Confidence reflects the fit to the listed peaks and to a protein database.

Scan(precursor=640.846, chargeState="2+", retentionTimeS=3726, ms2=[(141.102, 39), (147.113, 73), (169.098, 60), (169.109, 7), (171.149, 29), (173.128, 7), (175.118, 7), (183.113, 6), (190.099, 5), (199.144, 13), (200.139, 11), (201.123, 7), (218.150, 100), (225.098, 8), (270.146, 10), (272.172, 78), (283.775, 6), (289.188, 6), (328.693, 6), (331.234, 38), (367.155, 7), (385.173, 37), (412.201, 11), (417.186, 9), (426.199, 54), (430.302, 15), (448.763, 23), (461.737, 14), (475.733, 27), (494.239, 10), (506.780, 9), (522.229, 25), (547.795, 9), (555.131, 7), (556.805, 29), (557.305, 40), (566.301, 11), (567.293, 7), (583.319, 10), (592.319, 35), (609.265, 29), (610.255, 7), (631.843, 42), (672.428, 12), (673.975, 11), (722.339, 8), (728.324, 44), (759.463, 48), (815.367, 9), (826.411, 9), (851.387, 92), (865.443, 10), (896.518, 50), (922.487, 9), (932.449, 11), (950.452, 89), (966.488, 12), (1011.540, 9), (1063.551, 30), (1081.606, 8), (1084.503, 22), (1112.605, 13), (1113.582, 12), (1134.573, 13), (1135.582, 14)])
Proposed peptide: PATDHSLEVLAK
Conf.: 99%
Other candidates: none
Elemental formula: C56H93N15O19 | Monoisotopic mass: 1279.6772 Da | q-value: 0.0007 | Protein match: Ferrochelatase (hemH, Q6MHT3) | Position in protein: 261-272 | Species: Bdellovibrio bacteriovorus | Order not shown by the fragments: none
Identified fragments: 147.113: y1 +K, 218.150: y2 +A, 331.234: y3 +L, 430.302: y4 +V, 672.428: y6 +LE, 759.463: y7 +S, 896.518: y8 +H, 448.763: y8²⁺, 1011.540: y9 +D, 1112.605: y10 +T, 556.805: y10²⁺, 592.319: y11²⁺ +A, 169.098: b2 +PA, 270.146: b3 +T, 385.173: b4 +D, 522.229: b5 +H, 609.265: b6 +S, 722.339: b7 +L, 851.387: b8 +E, 426.199: b8²⁺, 950.452: b9 +V, 475.733: b9²⁺, 1063.551: b10 +L, 1134.573: b11 +A, 200.139: y2-H2O, 201.123: y2-NH3, 547.795: y10-H2O²⁺, 583.319: y11-H2O²⁺, 367.155: b4-H2O, 417.186: b8-H2O²⁺, 932.449: b9-H2O, 141.102: a2, 494.239: a5, 631.843: parent-H2O²⁺, 225.098: int. HS, 557.305: y10²⁺ isotope, 1135.582: b11 isotope

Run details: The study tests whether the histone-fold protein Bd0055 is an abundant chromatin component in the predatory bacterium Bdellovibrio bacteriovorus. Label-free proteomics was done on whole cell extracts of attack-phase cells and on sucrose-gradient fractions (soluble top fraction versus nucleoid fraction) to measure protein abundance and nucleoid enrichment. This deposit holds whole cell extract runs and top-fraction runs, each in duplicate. Recorded for this sample: organism: Bdellovibrio bacteriovorus; material: cells; extract: whole cell extract; method: Q Exactive, HCD, 120 min gradient. Enzyme used for proteolysis: trypsin. Which fragmentation method? HCD.